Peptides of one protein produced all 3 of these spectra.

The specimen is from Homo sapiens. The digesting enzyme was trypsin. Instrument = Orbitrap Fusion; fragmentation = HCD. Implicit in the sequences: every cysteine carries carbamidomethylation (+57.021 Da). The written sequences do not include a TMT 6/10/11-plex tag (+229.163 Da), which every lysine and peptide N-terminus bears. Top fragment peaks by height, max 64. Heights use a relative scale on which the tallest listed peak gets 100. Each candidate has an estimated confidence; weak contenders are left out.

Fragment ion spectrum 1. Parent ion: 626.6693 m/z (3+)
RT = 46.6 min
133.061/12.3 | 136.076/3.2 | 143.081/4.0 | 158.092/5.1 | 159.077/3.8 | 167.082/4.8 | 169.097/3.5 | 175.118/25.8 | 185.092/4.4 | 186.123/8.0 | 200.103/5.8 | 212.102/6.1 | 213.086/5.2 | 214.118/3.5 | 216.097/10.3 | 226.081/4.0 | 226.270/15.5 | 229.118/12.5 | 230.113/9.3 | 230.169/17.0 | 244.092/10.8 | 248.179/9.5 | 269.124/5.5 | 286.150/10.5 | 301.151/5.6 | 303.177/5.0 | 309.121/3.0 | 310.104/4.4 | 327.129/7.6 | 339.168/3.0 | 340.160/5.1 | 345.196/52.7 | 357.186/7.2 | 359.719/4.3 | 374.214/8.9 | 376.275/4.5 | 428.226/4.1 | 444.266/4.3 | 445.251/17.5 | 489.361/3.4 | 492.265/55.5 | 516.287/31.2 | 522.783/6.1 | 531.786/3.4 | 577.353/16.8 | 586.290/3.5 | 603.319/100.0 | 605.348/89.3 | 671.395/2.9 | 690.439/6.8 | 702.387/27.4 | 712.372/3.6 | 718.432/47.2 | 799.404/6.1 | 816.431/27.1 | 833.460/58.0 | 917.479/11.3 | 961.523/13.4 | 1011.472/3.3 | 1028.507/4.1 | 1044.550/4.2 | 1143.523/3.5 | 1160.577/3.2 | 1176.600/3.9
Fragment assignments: 143.08 (int. AA); 158.09 (y1-NH3); 159.08 (int. SA); 175.12 (y1); 186.12 (int. NV-CO); 200.10 (int. AQ); 212.10 (int. QT-H2O); 214.12 (int. NV); 216.10 (int. TN); 229.12 (int. LD); 230.11 (int. QT); 230.17 (whole tag); 244.09 (int. DQ); 286.15 (y2-NH3); 301.15 (int. NVS); 303.18 (y2); 345.20 (b1); 357.19 (y3-NH3); 374.21 (y3); 428.23 (y4-NH3); 445.25 (y4); 492.27 (b2); 516.29 (y5); 577.35 (a3); 586.29 (y6-NH3); 603.32 (y6); 605.35 (b3); 690.44 (a4); 702.39 (y7); 718.43 (b4); 799.40 (y8-NH3); 816.43 (y8); 833.46 (b5); 917.48 (y9); 961.52 (b6); 1028.51 (y10-NH3); 1044.55 (b7-H2O); 1176.60 (b8)
Possible identities:
1. N(deam)FILDQTNVSAAAQR (confidence 0.99)

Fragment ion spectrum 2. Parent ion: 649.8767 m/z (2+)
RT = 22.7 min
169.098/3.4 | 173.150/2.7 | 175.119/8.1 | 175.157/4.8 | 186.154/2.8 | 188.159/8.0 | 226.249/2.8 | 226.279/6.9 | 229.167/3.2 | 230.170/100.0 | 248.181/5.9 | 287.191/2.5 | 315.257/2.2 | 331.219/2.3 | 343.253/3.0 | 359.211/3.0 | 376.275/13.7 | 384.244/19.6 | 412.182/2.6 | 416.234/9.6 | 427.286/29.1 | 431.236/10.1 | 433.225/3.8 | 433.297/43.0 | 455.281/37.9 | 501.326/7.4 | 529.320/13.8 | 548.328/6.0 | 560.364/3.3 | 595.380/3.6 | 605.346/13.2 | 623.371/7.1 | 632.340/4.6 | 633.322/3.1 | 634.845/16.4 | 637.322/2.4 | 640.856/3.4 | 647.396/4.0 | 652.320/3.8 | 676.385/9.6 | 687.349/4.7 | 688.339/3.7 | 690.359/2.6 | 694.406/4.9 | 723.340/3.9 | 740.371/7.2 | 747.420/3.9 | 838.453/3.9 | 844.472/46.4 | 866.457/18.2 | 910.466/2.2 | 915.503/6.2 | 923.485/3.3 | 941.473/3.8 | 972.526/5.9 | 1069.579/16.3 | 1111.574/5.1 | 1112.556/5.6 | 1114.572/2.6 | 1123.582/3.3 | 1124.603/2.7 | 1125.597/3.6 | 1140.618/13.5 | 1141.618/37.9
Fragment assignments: 169.10 (int. AP); 230.17 (whole tag); 376.28 (y1); 384.24 (b2); 412.18 (int. PAAGD); 427.29 (a3); 433.30 (y2); 455.28 (b3); 548.33 (y3); 595.38 (a5); 605.35 (y4); 623.37 (b5); 676.39 (y5); 694.41 (b6); 747.42 (y6); 844.47 (y7); 866.46 (b8); 915.50 (y8); 923.49 (b9); 972.53 (y9)
Possible identities:
1. PGAPAAGDGK (confidence 0.99)

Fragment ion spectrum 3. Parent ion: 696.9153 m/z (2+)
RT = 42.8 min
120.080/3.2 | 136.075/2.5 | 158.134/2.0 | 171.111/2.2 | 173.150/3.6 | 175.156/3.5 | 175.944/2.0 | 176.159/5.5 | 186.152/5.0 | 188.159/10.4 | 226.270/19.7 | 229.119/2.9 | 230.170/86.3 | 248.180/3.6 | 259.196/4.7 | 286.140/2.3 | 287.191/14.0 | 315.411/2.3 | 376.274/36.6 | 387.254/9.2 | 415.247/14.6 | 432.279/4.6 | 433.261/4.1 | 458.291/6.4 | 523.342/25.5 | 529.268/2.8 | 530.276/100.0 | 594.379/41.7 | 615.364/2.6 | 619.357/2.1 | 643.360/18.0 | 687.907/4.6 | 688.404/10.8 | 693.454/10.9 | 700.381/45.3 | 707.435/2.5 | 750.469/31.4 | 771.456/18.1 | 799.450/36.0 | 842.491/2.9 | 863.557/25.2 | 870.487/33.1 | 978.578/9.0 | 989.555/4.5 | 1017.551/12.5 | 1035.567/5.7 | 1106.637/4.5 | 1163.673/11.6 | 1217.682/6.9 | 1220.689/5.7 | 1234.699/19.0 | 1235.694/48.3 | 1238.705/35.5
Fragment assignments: 120.08 (immonium F); 171.11 (int. LG); 229.12 (int. DL); 230.17 (whole tag); 259.20 (a1); 286.14 (int. DLG); 287.19 (b1); 376.27 (y1); 387.25 (a2); 415.25 (b2); 432.28 (y6^2); 523.34 (y2); 530.28 (b3); 594.38 (y3); 615.36 (a4); 643.36 (b4); 687.91 (precursor-H2O^2); 688.40 (precursor-NH3^2); 693.45 (y4); 700.38 (b5); 750.47 (y5); 771.46 (a6); 799.45 (b6); 842.49 (a7); 863.56 (y6); 870.49 (b7); 978.58 (y7); 989.56 (a8); 1017.55 (b8); 1106.64 (y8)
Possible identities:
1. GQDLGVAFK (confidence 0.99)

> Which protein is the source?
Heterogeneous nuclear ribonucleoprotein U (HNRNPU, Q00839).

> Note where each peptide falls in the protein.
PGAPAAGDGK (225-234), GQDLGVAFK (425-433), NFILDQTNVSAAAQR (576-590).

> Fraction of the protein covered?
covered=34; length=825 residues; coverage=4%